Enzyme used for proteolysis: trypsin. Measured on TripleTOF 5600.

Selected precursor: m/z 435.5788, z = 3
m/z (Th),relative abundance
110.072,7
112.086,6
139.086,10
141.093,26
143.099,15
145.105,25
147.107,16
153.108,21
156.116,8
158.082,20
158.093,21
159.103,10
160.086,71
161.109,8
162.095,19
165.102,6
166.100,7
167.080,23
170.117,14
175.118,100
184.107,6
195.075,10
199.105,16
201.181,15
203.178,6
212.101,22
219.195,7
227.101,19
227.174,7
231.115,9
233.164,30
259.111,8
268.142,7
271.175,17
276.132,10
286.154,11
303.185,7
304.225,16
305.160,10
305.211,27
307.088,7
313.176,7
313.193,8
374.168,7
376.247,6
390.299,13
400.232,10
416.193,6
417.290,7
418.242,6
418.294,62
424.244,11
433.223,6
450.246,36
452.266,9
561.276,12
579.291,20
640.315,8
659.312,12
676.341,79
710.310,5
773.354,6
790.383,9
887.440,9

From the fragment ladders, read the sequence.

From precursor m/z 435.5788 and charge 3+, the neutral mass comes to 1303.715 Da.

Stepping through the y ions from the C-terminus, beginning from water plus a proton (19.018):
y1 175.118: +156.100 = R
y3 450.246: +275.128 = a mass that would fit F + Q
y4 579.291: +129.045 = E
y5 676.341: +97.050 = P
y6 790.383: +114.042 = N
y7 887.440: +97.057 = P
Remainder from the last y ion to MH+: 417.28 = L/I with the terminal +304.21

Result: [iTRAQ8plex]-LPNPE<gap 275.128>R, incomplete where a mass is shown. Any L could be I.

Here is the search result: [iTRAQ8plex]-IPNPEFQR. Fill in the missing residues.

- FQ: calculated 275.127, observed 275.128
Calculated mass 1303.719 Da; observed 1303.715 Da.

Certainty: 99%
Interpreted peaks: imm R-NH3 112.086, y1-NH3 158.093, y1 175.118, y2-NH3 286.154, intact tag 305.211, int PEF 374.168, a1 390.299, b1 418.294, y3-NH3 433.223, y3 450.246, y4-H2O 561.276, y4 579.291, y5-NH3 659.312, y5 676.341, y6-NH3 773.354, y6 790.383, y7 887.440